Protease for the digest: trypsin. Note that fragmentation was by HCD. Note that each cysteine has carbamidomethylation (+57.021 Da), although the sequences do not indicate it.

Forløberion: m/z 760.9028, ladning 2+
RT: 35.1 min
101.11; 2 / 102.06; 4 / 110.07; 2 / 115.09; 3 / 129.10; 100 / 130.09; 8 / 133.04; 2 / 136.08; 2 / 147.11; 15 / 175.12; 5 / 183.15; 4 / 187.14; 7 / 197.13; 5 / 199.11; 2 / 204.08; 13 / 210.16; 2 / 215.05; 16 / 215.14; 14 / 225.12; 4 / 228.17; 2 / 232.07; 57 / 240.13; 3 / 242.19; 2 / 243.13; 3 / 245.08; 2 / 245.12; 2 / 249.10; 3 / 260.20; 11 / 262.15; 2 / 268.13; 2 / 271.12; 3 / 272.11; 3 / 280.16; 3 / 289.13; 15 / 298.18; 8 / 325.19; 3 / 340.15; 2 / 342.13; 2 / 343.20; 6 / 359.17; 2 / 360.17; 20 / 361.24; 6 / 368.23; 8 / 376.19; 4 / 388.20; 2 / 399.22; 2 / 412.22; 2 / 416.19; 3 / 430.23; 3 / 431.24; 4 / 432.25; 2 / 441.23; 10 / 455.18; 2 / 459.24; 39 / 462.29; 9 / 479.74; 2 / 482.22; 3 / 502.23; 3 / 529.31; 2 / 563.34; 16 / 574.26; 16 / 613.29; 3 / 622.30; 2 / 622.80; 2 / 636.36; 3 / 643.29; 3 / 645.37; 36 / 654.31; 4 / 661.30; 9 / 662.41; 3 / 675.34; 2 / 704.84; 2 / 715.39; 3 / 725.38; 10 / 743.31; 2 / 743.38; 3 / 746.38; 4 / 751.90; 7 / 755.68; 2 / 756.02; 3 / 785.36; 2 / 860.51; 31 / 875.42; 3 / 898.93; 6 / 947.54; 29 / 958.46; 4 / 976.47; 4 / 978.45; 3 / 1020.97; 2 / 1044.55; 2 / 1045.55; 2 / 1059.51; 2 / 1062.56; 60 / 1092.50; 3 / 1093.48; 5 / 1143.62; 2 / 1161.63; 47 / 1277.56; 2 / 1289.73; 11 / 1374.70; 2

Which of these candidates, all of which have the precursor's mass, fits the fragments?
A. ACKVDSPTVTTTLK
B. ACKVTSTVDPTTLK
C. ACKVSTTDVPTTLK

A
Matched fragment ions of the b and y series: 22 for A, 14 for B and 14 for C.

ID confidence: near certain
Fragment assignments: y1 at 147.11, y2 at 260.20, y3 at 361.24, y4 at 462.29, y5 at 563.34, y6 at 662.41, y8 at 860.51, y9 at 947.54, y10 at 1062.56, y11 at 1161.63, y12 at 1289.73, y12^2+ at 645.37, y13^2+ at 725.38, b2 at 232.07, b3 at 360.17, b4 at 459.24, b5 at 574.26, b6 at 661.30, b9 at 958.46, b9^2+ at 479.74, b10 at 1059.51, b13 at 1374.70, y1-H2O at 129.10, y1-NH3 at 130.09, y2-H2O at 242.19, y10-H2O at 1044.55, y11-H2O at 1143.62, y12-H2O^2+ at 636.36, b4-H2O at 441.23, b6-H2O at 643.29, b12-H2O^2+ at 622.30, a2 at 204.08, a4 at 431.24, p-H2O^2+ at 751.90, int TL-CO at 187.14, int TL-H2O at 197.13, int PT at 199.11, int TL at 215.14, int KV at 228.17, int PTV-H2O at 280.16, int CK at 289.13, int PTV at 298.18, int KVD at 343.20, int CKV at 388.20, int PTVT at 399.22, int KVDS at 430.23, imm. K at 101.11, imm. C(cam) at 133.04, b12-H2O^2+ isotope at 622.80, y10-H2O isotope at 1045.55